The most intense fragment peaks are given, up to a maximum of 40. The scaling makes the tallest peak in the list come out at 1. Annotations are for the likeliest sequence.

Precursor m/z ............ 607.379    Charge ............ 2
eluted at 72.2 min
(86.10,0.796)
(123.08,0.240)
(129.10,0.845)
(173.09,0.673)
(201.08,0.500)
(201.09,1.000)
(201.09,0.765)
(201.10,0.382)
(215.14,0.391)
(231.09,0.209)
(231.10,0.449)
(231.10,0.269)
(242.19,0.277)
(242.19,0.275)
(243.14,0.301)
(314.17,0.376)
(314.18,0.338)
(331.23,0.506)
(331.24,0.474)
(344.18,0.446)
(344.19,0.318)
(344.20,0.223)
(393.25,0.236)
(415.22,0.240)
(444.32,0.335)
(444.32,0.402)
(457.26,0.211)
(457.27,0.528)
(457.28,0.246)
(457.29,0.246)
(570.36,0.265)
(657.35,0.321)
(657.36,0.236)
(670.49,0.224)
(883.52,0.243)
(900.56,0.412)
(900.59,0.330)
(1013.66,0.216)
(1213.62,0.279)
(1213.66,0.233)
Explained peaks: y3 +KAL = 331.23 | y4 +L = 444.32 | y6 +LI = 670.49 | y8 +TE = 900.59 | y9 +I = 1013.66 | b2 +AE = 201.09 | b3 +I = 314.17 | b4 +T = 415.22 | b6 +EL = 657.35 | b8 +IL = 883.52 | a2 = 173.09 | int EIT = 344.18 | int ITEL = 457.27 | immonium L/I = 86.10
Top hit: AEITELILKAL, probability 99%
Modifications: none; Formula: C56H100N12O17; Explained intensity: 41%; Taxon: Homo sapiens; Precursor neutral mass: 1212.743 Da; Residues the ladder does not order: A1-E2, K9-L11

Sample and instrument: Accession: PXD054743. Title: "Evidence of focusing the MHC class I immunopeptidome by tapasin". The biological source of the sample is Homo sapiens. Recorded for this sample: strain: LCL 721.220; material: B-lymphoblast cell line; genotype: HLA-B*44:02 with tapasin; extract: MHC class I immunoaffinity purified peptides, acid eluted; fraction: 7. No digest: the peptides were measured without adding a protease. Mass spectrometer: TripleTOF 5600.